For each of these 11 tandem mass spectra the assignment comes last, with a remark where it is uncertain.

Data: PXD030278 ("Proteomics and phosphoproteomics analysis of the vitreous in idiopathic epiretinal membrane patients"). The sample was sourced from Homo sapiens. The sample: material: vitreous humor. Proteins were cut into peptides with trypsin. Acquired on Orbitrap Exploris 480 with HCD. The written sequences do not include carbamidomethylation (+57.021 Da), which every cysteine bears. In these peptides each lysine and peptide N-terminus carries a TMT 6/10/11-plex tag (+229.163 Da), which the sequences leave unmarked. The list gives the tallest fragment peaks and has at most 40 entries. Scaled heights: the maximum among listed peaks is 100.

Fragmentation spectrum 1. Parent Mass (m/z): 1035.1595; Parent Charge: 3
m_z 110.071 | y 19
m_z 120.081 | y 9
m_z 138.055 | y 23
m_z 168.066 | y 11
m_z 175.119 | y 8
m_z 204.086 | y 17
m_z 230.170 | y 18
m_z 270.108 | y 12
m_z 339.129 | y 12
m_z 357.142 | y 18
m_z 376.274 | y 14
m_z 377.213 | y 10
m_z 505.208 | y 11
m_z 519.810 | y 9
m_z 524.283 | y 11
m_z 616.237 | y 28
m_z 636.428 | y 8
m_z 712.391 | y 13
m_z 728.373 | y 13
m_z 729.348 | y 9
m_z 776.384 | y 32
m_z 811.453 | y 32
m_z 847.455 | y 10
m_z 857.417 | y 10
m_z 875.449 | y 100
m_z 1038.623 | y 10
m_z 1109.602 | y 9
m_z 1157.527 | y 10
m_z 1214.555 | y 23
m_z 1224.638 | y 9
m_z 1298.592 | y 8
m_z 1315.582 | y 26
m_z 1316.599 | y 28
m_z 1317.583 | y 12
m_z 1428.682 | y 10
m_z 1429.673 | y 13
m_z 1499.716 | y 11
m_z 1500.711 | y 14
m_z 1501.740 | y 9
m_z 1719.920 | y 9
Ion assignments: 175.119 y1 | 377.213 y3 | 524.283 y4 | 728.373 y6 | 857.417 y7 | 1157.527 y10 | 1214.555 y11 | 1315.582 y12 | 1428.682 y13 | 1499.716 y14 | 776.384 b6 | 875.449 b7 | 811.453 b7-CH4SO | 847.455 a7 | 270.108 internal PGD | 357.142 internal PGDS | 616.237 internal PGDSMQ | 120.081 imm F | 230.170 whole tag | 1429.673 y13 M+1 | 1500.711 y14 M+1
Best candidate: M[+15.9949]GPSSAVPGDSMQLAITGGNEEGFFTTR at M+1 (confidence 65%); or MGP[+15.9949]SSAVPGDSMQLAITGGNEEGFFTTR at M+1 (confidence 15%); or M[+15.9949]GPSSAVPGDSMQ[+0.9840]LAITGGNEEGFFTTR (confidence 5%)

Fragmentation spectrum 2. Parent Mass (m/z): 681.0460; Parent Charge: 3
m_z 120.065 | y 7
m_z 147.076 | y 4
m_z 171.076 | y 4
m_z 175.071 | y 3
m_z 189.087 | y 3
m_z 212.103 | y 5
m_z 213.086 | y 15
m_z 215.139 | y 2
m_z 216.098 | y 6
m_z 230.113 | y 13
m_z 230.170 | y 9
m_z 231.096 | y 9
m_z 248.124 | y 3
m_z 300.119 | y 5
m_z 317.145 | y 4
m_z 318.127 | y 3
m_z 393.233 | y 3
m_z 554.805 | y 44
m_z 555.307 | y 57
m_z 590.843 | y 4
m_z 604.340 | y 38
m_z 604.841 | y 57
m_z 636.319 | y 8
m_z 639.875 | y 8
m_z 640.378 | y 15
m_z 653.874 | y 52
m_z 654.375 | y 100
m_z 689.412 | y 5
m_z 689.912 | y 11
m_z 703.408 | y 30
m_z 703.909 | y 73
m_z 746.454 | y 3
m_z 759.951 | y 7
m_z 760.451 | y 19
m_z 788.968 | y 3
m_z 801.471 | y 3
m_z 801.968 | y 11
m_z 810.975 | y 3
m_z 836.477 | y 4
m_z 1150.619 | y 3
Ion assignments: 120.065 y1 | 248.124 y2 | 393.233 b1 | 636.319 b4 | 554.805 b6(2+) | 604.340 b7(2+) | 653.874 b8(2+) | 703.408 b9(2+) | 759.951 b10(2+) | 230.113 y2-H2O | 231.096 y2-NH3 | 317.145 y3-H2O | 318.127 y3-NH3 | 801.471 b11-H2O(2+) | 230.170 whole tag | 555.307 b6(2+) M+1 | 604.841 b7(2+) M+1
Best candidate: YGADKDVVVLTSSQT (confidence 99%)
Precursor error: +0.8 ppm; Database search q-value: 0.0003; Order not fixed by the main ion series: G2-D4, K5-D6, T11-S13

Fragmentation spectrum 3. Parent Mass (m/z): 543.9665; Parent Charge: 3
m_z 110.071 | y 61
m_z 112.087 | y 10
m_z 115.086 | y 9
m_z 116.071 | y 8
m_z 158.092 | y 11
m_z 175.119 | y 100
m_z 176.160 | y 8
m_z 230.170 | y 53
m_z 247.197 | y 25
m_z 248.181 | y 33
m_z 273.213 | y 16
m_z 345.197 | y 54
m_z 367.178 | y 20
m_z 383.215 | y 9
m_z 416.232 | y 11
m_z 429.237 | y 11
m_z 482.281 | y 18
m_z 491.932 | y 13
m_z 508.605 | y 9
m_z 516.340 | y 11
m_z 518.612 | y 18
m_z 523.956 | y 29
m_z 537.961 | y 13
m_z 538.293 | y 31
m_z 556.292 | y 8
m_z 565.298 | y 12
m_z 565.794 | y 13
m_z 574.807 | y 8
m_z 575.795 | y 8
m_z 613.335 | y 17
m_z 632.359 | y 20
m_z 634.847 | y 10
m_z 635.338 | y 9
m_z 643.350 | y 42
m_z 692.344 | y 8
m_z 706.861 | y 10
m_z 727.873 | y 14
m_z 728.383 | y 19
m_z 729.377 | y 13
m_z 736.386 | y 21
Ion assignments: 175.119 y1 | 383.215 y3 | 482.281 y4 | 643.350 y9(2+) | 429.237 y9(3+) | 345.197 b1 | 416.232 b2 | 574.807 b6(2+) | 728.383 b9(2+) | 158.092 y1-NH3 | 537.961 parent-H2O(3+) | 538.293 parent-NH3(3+) | 110.071 imm H | 112.087 imm R-NH3 | 230.170 whole tag
Best candidate: DAHKSEVAHR with a sodium ion in place of a proton (+21.982 Da); the site is not settled (confidence 90%)

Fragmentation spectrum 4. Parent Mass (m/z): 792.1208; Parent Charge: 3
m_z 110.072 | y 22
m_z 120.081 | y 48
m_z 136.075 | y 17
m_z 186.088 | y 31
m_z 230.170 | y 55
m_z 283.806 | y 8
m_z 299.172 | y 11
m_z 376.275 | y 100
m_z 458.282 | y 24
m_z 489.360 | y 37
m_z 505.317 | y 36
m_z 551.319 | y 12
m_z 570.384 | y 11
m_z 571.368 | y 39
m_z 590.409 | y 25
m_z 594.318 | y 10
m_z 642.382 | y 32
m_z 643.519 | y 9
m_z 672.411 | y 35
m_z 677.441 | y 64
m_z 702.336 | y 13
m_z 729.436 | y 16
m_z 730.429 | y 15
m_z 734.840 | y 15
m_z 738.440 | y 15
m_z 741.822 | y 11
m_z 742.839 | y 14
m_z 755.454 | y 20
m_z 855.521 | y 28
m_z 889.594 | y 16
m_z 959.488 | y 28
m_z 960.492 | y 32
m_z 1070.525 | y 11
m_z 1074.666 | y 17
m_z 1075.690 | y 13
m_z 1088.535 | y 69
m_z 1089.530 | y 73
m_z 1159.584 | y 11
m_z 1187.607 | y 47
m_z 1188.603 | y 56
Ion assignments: 376.275 y1 | 489.360 y2 | 590.409 y3 | 677.441 y4 | 889.594 y6 | 1074.666 y8 | 458.282 b2 | 571.368 b3 | 672.411 b4 | 729.436 b5 | 959.488 b7 | 1088.535 b8 | 1187.607 b9 | 1070.525 b8-H2O | 186.088 internal GQ | 299.172 internal IGQ | 230.170 whole tag | 960.492 b7 M+1 | 1089.530 b8 M+1 | 1188.603 b9 M+1
Best candidate: EVLTGN[+0.9840]DEVIGQVLSTLK (confidence 95%)
Precursor error: -0.1 ppm; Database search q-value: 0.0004; Order not fixed by the main ion series: E1-V2, N6-D7, G11-Q12, V13-L14

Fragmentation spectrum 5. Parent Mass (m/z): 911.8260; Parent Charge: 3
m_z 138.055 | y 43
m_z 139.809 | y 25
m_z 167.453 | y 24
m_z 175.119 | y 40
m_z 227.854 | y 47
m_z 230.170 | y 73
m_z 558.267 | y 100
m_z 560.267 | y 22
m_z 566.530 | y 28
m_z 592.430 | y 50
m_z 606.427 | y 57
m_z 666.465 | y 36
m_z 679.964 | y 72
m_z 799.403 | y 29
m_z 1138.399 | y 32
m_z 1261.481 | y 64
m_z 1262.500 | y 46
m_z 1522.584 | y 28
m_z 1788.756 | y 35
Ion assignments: 175.119 y1 | 558.267 y4 | 1261.481 y10 | 606.427 b5(2+) | 679.964 b6(2+) | 230.170 whole tag
Best candidate: KKPGIFIPSCDEDGYYR at M+1 (confidence 90%)
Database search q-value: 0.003; Order not fixed by the main ion series: K1-I5, P8-D13, G14-Y16

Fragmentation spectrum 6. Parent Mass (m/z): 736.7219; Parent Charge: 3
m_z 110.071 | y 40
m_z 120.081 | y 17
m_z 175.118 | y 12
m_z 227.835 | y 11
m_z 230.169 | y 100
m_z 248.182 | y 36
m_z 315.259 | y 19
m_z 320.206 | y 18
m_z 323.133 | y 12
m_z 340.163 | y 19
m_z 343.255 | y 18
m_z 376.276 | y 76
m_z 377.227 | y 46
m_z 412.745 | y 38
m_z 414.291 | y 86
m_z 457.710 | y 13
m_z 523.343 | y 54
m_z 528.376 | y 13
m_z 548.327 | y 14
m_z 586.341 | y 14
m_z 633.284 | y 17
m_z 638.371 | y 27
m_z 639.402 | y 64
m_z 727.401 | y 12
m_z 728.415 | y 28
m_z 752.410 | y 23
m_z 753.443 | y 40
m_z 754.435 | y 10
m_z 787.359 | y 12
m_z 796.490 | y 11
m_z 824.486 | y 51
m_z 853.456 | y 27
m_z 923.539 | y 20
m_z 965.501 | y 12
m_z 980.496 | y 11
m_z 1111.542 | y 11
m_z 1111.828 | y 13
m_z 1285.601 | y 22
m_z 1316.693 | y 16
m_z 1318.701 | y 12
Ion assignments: 376.276 y1 | 523.343 y2 | 638.371 y3 | 752.410 y4 | 853.456 y5 | 1111.542 y7 | 1285.601 y9 | 343.255 b1 | 414.291 b2 | 639.402 b4 | 753.443 b5 | 824.486 b6 | 923.539 b7 | 315.259 a1 | 796.490 a6 | 340.163 internal PQN | 120.081 imm F | 230.169 whole tag
Best candidate: LAPQNAVSSEETNDFK (confidence 99%)
Precursor error: -1.7 ppm; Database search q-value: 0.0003; Order not fixed by the main ion series: P3-Q4

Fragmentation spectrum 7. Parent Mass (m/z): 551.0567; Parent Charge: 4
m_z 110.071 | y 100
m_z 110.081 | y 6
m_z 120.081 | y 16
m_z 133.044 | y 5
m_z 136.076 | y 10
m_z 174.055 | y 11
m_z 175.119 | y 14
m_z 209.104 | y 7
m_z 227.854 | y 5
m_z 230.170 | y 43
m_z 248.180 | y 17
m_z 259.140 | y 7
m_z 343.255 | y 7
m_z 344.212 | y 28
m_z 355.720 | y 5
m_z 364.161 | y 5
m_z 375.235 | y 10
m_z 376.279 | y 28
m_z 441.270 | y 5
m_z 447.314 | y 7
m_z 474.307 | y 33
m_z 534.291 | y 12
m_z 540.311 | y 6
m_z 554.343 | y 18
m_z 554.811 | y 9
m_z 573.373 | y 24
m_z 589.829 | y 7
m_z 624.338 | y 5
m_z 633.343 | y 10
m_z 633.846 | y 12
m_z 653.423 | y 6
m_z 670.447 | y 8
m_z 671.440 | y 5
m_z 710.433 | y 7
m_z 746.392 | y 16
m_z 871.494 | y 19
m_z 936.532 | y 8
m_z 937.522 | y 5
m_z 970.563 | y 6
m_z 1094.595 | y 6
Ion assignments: 175.119 y1 | 375.235 y3 | 474.307 y4 | 573.373 y5 | 710.433 y6 | 355.720 y6(2+) | 936.532 y8 | 1094.595 y10 | 344.212 b1 | 441.270 b2 | 554.343 b3 | 653.423 b4 | 871.494 b5 | 970.563 b6 | 589.829 b8(2+) | 633.343 b9(2+) | 746.392 b11(2+) | 259.140 y2-NH3 | 624.338 b9-H2O(2+) | 209.104 internal HA | 364.161 internal PEH | 110.071 imm H | 230.170 whole tag | 633.846 b9(2+) M+1
Best candidate: NPLVW[+31.9898]VHASPEHVVVTR (confidence 90%)
Precursor error: +1.0 ppm; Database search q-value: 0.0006; Order not fixed by the main ion series: P10-E11, V15-T16

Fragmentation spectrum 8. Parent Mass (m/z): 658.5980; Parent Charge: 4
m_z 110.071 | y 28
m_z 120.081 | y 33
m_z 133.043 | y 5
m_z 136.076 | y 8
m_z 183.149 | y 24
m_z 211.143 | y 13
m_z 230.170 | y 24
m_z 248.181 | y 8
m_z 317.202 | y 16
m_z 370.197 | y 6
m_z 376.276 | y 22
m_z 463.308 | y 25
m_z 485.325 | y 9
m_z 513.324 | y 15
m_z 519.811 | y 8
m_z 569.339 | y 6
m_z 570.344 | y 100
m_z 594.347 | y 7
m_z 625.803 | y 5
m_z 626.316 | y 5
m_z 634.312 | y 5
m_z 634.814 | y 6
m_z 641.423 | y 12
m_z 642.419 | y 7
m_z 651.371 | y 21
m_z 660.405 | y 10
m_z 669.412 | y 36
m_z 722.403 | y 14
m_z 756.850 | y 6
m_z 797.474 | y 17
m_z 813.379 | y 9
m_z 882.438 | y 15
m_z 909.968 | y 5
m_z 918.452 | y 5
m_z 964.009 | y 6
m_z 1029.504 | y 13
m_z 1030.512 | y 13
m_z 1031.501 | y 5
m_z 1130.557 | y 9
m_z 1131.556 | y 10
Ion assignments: 376.276 y1 | 463.308 y2 | 594.347 y3 | 651.371 y4 | 722.403 y5 | 882.438 y6 | 1029.504 y7 | 1130.557 y8 | 634.312 y9(2+) | 317.202 b1 | 513.324 b3 | 570.344 b4 | 669.412 b5 | 797.474 b6 | 625.803 y9-NH3(2+) | 485.325 a3 | 183.149 internal PI-CO | 211.143 internal PI | 110.071 imm H | 120.081 imm F | 133.043 imm C(cam) | 230.170 whole tag | 634.814 y9(2+) M+1 | 1030.512 y7 M+1 | 1131.556 y8 M+1
Best candidate: SPVGVQPILN[+0.9840]EHTFCAGMSK (confidence 85%); or another sequence or form (confidence 15%)
Precursor error: +1.0 ppm; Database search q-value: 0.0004; Order not fixed by the main ion series: P2-V3, P7-E11

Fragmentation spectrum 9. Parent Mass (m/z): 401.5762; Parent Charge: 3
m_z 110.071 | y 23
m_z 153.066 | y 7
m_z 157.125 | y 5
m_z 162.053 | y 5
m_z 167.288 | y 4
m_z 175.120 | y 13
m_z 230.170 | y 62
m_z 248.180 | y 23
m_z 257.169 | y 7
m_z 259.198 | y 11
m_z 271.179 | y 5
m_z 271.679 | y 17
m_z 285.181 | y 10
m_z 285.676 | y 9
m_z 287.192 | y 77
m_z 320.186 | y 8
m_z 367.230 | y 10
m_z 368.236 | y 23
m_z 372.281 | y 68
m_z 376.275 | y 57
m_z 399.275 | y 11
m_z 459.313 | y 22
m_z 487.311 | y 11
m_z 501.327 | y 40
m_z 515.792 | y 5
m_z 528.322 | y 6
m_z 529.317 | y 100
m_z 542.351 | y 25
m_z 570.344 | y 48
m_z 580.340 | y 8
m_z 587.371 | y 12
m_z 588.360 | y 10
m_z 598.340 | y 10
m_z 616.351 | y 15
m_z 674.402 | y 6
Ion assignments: 376.275 y1 | 459.313 y2 | 587.371 y3 | 674.402 y4 | 287.192 b1 | 529.317 b3 | 616.351 b4 | 570.344 y3-NH3 | 285.181 y3-H2O(2+) | 285.676 y3-NH3(2+) | 598.340 b4-H2O | 259.198 a1 | 372.281 a2 | 501.327 a3 | 230.170 whole tag
Best candidate: GLESQT[-18.0106]K (confidence 90%)
Precursor error: -0.4 ppm; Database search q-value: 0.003; Order not fixed by the main ion series: L2-E3

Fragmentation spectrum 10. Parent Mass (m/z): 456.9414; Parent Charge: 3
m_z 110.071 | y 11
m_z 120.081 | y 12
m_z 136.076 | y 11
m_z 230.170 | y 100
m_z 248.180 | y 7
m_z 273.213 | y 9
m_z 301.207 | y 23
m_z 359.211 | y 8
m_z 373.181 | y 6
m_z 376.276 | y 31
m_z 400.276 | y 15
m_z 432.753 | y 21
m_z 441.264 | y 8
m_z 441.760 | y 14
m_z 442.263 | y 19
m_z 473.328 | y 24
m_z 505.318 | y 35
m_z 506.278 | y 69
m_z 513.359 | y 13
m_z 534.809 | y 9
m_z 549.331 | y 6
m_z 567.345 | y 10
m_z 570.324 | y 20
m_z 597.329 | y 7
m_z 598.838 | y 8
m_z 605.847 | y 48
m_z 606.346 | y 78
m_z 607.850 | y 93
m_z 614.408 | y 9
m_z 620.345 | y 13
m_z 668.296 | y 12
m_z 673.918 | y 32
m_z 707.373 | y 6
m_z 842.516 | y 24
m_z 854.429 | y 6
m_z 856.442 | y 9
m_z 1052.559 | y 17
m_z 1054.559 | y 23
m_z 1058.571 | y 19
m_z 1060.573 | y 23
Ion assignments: 376.276 y1 | 505.318 y2 | 534.809 y7(2+) | 301.207 b1 | 400.276 b2 | 513.359 b3 | 614.408 b4 | 273.213 a1 | 230.170 whole tag
Best candidate: AVLTIDEK + a sodium ion in place of a proton (+21.982 Da) (site open) (confidence 90%)

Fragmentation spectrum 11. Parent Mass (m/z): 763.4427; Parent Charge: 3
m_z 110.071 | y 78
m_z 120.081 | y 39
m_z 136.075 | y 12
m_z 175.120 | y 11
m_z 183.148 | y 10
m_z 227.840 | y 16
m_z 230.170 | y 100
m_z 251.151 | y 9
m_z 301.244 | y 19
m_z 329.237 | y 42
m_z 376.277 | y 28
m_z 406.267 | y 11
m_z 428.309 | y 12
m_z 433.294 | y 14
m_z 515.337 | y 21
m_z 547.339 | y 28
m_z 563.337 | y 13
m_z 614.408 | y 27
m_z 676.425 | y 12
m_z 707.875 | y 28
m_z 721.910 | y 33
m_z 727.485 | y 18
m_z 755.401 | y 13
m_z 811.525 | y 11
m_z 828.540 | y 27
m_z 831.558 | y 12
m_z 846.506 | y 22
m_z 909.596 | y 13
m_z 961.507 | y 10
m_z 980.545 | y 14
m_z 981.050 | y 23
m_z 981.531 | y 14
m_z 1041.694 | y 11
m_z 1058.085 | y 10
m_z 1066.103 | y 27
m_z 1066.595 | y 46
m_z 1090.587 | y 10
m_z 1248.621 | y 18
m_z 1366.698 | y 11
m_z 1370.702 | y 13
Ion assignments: 376.277 y1 | 433.294 y2 | 547.339 y3 | 846.506 y5 | 1248.621 y8 | 980.545 y15(2+) | 329.237 b1 | 428.309 b2 | 515.337 b3 | 614.408 b4 | 727.485 b5 | 828.540 b6 | 721.910 b11(2+) | 909.596 b7-H2O | 301.244 a1 | 251.151 internal LH | 110.071 imm H | 230.170 whole tag | 981.050 y15(2+) M+1
Best candidate: VVSVLTVLHQDWLNGK, carrying a sodium ion in place of a proton (+21.982 Da) at an undetermined site (confidence 90%)